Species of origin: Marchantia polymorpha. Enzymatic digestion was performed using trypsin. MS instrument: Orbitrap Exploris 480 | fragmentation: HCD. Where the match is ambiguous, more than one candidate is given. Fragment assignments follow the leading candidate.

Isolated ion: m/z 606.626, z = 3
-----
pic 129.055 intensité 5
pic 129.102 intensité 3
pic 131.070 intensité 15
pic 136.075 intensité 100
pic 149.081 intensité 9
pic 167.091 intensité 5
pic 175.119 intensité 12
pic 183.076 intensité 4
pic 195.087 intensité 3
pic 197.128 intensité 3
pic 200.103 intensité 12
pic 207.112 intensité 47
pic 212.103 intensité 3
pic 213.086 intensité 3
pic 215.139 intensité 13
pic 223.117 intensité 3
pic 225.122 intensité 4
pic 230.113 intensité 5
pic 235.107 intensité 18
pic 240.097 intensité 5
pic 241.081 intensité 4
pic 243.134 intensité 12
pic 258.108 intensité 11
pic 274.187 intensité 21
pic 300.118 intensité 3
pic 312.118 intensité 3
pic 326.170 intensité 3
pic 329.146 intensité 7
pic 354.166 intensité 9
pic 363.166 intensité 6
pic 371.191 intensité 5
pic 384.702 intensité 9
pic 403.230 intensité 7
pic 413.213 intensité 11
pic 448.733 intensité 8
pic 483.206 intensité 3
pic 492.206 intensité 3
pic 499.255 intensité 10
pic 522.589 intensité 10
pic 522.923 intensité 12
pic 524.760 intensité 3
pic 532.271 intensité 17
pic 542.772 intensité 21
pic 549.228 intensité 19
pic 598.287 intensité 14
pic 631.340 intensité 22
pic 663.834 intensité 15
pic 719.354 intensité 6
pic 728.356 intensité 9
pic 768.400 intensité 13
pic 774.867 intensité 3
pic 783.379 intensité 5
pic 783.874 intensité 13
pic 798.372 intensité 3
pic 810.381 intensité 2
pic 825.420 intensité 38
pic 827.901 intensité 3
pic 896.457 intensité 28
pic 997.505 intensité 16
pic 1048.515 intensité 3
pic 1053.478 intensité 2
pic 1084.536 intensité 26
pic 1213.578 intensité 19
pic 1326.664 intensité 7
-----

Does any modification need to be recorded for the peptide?
No reportable modification.

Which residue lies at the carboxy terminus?
R (arginine).

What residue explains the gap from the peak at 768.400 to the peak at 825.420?
Between the peaks lies a gap of 57.020, matching glycine (G), for which the residue mass is 57.021.

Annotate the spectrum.
175.119 → y(1) +R
274.187 → y(2) +V
403.230 → y(3) +E
532.271 → y(4) +E
631.340 → y(5) +V
768.400 → y(6) +H
384.702 → y(6)(2+)
825.420 → y(7) +G
413.213 → y(7)(2+)
896.457 → y(8) +A
448.733 → y(8)(2+)
997.505 → y(9) +T
499.255 → y(9)(2+)
1084.536 → y(10) +S
542.772 → y(10)(2+)
1213.578 → y(11) +E
1326.664 → y(12) +L
663.834 → y(12)(2+)
728.356 → y(13)(2+) +E
827.901 → y(15)(2+) +AQ
235.107 → b(2) +YA
363.166 → b(3) +Q
492.206 → b(4) +E
598.287 → y(11)-18(2+)
719.354 → y(13)-18(2+)
783.379 → y(14)-18(2+)
783.874 → y(14)-17(2+)
207.112 → a(2)
167.091 → GH-28 internal
195.087 → GH internal
200.103 → AQ internal
212.103 → TAG-18 internal
215.139 → EL-28 internal
225.122 → EL-18 internal
230.113 → TAG internal
240.097 → QE-18 internal
243.134 → EL internal
258.108 → QE internal
329.146 → AQE internal
371.191 → QEL internal
136.075 → immonium Y

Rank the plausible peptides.
YAQELESTAGHVEEVR (prob. 99%)

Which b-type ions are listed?
b2, b3 and b4.